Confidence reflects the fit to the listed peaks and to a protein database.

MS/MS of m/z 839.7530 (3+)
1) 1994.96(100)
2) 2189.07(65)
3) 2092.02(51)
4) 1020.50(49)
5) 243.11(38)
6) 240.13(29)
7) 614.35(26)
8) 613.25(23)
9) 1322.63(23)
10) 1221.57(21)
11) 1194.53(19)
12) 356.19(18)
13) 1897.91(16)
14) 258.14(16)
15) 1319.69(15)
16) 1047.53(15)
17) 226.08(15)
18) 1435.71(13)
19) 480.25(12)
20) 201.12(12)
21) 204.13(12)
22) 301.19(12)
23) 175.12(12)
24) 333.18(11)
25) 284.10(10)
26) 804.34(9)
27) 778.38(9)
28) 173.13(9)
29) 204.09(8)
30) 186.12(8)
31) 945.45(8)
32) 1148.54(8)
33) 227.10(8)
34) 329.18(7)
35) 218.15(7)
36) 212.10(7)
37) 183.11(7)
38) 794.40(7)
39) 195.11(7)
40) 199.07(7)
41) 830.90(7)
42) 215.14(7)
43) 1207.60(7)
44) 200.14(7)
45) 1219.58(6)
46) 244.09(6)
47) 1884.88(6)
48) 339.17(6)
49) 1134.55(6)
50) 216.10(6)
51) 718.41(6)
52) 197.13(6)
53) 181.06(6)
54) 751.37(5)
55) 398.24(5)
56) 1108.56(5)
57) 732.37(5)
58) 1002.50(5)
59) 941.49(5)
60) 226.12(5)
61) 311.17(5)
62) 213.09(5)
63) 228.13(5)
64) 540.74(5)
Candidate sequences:
  LSGAPPPPEGVGGGHC[Carbamidomethyl]SEISTELIR 0.90
Modifications: carbamidomethylation on C16; Chemical formula: C107H173N31O37S; Mass error: +1.7 ppm; Protein match: Conserved oligomeric Golgi complex subunit 4 (Cog4, Q8R1U1); Neutral mass: 2516.237 Da; Residues whose order the peaks leave open: L1-S2, P8-H15, C16-I19, S20-I24
Identified fragments: y1 +R (175.12), y6 (718.41), y10 (1207.60), y18 (1897.91), y19 +P (1994.96), y20 +P (2092.02), y21 +P (2189.07), b2 +LS (201.12), b3 +G (258.14), b4 +A (329.18), y5-NH3 (614.35), b2-H2O (183.11), b3-H2O (240.13), b4-H2O (311.17), a2 (173.13), a4 (301.19), internal PP (195.11), internal SGA (216.10), internal GAP (226.12), internal PE (227.10), internal PPEGV (480.25)

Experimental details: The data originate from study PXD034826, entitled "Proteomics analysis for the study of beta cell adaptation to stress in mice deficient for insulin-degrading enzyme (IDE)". The sample derives from Mus musculus. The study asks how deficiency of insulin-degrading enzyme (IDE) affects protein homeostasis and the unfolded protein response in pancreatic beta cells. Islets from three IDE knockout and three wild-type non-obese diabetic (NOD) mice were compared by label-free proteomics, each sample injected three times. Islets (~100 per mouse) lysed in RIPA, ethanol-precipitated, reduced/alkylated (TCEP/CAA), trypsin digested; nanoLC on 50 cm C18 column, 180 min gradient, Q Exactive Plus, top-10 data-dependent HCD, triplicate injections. Sample conditions: strain: NOD; material: pancreatic islets. Proteolytic enzyme: trypsin. Fragments with a clear isotope pattern were recalculated as singly charged ions.